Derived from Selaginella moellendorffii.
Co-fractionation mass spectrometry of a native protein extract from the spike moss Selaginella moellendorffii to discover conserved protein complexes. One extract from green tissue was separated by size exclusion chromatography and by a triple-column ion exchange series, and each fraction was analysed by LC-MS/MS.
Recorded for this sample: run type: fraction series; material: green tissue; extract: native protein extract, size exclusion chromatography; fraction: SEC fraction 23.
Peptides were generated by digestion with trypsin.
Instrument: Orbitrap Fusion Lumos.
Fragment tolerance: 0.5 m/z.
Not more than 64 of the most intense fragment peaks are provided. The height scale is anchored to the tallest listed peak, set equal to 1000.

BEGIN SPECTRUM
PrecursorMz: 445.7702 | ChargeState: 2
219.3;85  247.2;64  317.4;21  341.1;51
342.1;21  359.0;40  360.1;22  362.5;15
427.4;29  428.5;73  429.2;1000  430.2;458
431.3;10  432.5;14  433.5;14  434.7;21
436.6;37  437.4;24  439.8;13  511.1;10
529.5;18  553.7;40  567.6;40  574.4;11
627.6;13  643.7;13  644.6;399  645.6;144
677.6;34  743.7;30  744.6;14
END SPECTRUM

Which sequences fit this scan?
  FVDVLGLK | very strong

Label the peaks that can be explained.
[(317.4, "y3"), (644.6, "y6"), (743.7, "y7"), (247.2, "b2"), (219.3, "a2"), (645.6, "y6 iso1")]

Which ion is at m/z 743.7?
That's y7 at m/z 743.7, in other words the last 7 residues (VDVLGLK), charge 1+.